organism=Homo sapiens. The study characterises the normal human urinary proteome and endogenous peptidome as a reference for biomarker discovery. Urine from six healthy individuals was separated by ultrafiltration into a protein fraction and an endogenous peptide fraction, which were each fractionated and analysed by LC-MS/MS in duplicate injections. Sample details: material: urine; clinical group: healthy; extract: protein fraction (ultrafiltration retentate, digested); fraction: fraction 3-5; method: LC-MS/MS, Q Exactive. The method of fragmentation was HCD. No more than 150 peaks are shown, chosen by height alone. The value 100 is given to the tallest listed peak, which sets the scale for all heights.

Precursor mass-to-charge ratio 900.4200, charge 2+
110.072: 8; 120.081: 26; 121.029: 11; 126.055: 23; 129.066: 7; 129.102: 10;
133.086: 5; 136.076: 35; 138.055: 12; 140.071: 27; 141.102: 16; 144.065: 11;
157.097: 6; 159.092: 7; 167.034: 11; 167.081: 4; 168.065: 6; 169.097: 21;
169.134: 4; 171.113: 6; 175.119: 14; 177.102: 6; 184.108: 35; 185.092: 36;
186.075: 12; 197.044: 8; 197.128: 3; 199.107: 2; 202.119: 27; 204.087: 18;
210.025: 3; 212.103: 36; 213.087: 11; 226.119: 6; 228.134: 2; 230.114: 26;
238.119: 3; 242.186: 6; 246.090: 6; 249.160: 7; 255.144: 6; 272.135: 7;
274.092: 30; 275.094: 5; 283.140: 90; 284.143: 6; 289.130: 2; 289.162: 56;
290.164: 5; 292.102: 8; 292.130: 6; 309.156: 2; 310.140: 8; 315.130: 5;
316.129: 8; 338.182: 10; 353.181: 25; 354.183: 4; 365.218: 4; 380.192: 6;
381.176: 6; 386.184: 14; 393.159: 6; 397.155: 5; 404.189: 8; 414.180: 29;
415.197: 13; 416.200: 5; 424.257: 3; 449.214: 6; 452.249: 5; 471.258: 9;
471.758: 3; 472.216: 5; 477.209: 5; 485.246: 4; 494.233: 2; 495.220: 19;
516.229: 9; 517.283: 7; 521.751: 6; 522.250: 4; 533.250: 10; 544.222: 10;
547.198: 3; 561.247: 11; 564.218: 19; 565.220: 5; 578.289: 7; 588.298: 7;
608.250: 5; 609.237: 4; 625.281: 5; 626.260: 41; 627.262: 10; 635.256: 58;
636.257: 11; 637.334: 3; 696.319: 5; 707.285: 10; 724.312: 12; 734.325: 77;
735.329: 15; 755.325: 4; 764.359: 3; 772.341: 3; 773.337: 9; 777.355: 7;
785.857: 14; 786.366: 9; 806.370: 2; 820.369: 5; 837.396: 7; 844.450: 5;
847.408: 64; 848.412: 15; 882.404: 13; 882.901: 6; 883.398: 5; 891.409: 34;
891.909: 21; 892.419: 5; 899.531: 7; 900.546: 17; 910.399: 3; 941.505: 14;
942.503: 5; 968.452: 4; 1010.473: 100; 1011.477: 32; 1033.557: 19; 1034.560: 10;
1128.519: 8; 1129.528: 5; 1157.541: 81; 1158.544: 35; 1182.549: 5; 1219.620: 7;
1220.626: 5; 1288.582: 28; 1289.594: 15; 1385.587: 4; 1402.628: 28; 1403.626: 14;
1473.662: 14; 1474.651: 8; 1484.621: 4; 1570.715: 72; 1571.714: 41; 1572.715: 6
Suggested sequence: QTPANMFYIVAC[+57.0215]DNR (confidence 90%)
Monoisotopic mass: 1798.8131 Da | Mass error: +6.9 ppm | Explained intensity: 64% | Protein match: Non-secretory ribonuclease (RNASE2, P10153) | Protein positions: 127-141 | Residues whose order the peaks leave open: Q1-T2
Peaks accounted for: y1 +R (175.119), y2 +N (289.162), y3 +D (404.189), y4 +C[+57.0215] (564.218), y5 +A (635.256), y6 +V (734.325), y7 +I (847.408), y8 +Y (1010.473), y9 +F (1157.541), y10 +M (1288.582), y11 +N (1402.628), y12 +A (1473.662), y13 +P (1570.715), y13++ (785.857), b2 +QT (230.114), y2-NH3 (272.135), y4-NH3 (547.198), y11-NH3 (1385.587), y13-NH3++ (777.355), b2-H2O (212.103), b2-NH3 (213.087), b3-H2O (309.156), b3-NH3 (310.140), b4-H2O (380.192), b4-NH3 (381.176), b5-H2O (494.233), b5-NH3 (495.220), b6-H2O (625.281), b6-NH3 (626.260), b7-H2O (772.341), a2 (202.119), p-H2O++ (891.409), int. PA-CO (141.102), int. PA (169.097), int. VA (171.113), int. TP (199.107), int. NM (246.090), int. PAN (283.140), int. NMF (393.159), int. PANM (414.180), int. PANMF (561.247), int. PANMFY (724.312), Imm-F (120.081), Imm-Y (136.076), int. PAN isotope (284.143), y2 isotope (290.164), y4 isotope (565.220), b6-NH3 isotope (627.262), y5 isotope (636.257), y6 isotope (735.329), y7 isotope (848.412), p-H2O++ isotope (891.909), y8 isotope (1011.477), y9 isotope (1158.544), y10 isotope (1289.594), y11 isotope (1403.626), y13 isotope (1571.714), y13 2nd isotope (1572.715)